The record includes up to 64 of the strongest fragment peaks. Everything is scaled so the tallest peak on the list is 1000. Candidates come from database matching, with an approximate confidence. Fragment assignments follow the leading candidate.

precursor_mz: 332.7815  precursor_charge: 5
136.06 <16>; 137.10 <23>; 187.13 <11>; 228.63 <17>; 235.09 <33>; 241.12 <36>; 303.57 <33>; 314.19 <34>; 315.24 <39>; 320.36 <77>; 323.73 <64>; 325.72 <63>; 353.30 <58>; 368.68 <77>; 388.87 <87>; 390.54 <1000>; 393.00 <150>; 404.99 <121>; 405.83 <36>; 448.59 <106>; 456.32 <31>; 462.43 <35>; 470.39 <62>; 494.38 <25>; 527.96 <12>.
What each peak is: 136.06: Y immonium, 137.10: y1-H2O, 235.09: b4²⁺, 353.30: y6²⁺, 388.87: y7²⁺, 456.32: y4, 470.39: y8²⁺
Peptide call: TSNR(+10.01)HDYALK(+8.01)PFGK(+8.01), leaning, 80%

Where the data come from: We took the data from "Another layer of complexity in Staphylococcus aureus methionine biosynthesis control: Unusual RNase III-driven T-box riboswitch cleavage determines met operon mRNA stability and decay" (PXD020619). Source species: Staphylococcus aureus subsp. aureus str. Newman. Sample conditions: strain: Newman; material: cells; medium: chemically defined medium without methionine; treatment: methionine addition after methionine deprivation; dose: 10 mM methionine. Digestion: trypsin. Fragment m/z values are accurate only to about 0.5.